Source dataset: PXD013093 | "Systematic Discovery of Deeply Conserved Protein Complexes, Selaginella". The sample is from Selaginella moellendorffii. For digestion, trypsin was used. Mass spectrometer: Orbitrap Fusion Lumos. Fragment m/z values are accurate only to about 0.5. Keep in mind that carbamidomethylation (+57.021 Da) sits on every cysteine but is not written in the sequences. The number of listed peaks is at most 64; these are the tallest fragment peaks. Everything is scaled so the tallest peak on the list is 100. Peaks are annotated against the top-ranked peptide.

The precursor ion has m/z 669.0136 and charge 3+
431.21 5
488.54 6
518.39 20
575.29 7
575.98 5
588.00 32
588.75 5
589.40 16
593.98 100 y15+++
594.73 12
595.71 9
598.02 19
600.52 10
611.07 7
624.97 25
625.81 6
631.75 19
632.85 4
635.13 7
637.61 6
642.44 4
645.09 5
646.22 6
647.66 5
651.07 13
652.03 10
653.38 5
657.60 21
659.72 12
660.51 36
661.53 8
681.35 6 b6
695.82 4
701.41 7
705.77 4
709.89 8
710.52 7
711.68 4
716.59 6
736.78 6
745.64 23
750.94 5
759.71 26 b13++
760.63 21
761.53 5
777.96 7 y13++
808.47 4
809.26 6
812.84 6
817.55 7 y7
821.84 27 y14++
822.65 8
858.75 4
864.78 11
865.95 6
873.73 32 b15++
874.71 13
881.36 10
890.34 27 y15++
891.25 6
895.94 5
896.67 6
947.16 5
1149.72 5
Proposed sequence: ILHSDDIQEHTLDVEIK, very strong, 99%
Modifications: none | Monoisotopic mass: 2004.0164 Da | Mass error: +1.3 ppm | Intensity explained: 30% | Bond coverage: 7 of 16 | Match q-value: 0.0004 | Organism: Selaginella moellendorffii